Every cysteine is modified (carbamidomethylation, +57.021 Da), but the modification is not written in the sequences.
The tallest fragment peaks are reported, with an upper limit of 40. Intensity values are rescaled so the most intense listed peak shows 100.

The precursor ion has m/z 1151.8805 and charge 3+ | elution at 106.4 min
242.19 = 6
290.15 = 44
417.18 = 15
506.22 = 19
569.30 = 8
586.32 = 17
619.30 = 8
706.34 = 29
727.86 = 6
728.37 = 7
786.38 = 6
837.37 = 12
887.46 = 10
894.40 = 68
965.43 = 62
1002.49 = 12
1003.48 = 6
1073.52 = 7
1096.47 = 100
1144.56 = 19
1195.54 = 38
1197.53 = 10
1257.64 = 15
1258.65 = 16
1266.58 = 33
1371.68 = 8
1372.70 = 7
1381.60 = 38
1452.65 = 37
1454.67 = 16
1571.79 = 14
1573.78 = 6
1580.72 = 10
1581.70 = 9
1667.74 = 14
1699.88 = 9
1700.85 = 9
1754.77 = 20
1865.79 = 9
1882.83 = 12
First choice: IKTENPGFDAALNTVQSSQADAVMAGMSITDDR
P(correct): 0.99
Not ruled out: nothing close
Elemental formula: C143H233N41O54S2; Precursor error: +0.3 ppm; Matched intensity: 91%; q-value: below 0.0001; Protein match: ABC transporter substrate-binding protein/permease (IGS65_004085, A0AAX1K5A2); Residues: 314-346; Protein's organism: Streptococcus mutans
What each peak is: 242.19 b(2) | 290.15 y(2) | 417.18 int(PGFD) | 506.22 y(4) | 569.30 b(5)-NH3 | 586.32 b(5) | 619.30 y(5) | 706.34 y(6) | 727.86 b(14)-H2O(2+) | 728.37 b(14)-NH3(2+) | 837.37 y(7) | 887.46 b(8) | 894.40 y(8) | 965.43 y(9) | 1002.49 b(9) | 1073.52 b(10) | 1096.47 y(10) | 1144.56 b(11) | 1195.54 y(11) | 1257.64 b(12) | 1258.65 b(12)+i | 1266.58 y(12) | 1371.68 b(13) | 1381.60 y(13) | 1452.65 y(14) | 1571.79 b(15) | 1580.72 y(15) | 1667.74 y(16) | 1699.88 b(16) | 1754.77 y(17) | 1865.79 y(18)-NH3 | 1882.83 y(18)

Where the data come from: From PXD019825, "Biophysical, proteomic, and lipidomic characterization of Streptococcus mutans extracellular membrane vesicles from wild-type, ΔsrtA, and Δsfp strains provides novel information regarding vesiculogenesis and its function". The sample was sourced from Streptococcus mutans serotype C. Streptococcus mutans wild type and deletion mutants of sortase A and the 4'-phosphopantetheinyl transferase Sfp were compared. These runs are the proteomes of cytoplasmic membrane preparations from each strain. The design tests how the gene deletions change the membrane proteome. Sample conditions: material: cytoplasmic membrane; medium: Terleckyj defined medium; genotype: sfp deletion. Digestion enzyme: trypsin. Acquisition was done on Q Exactive HF.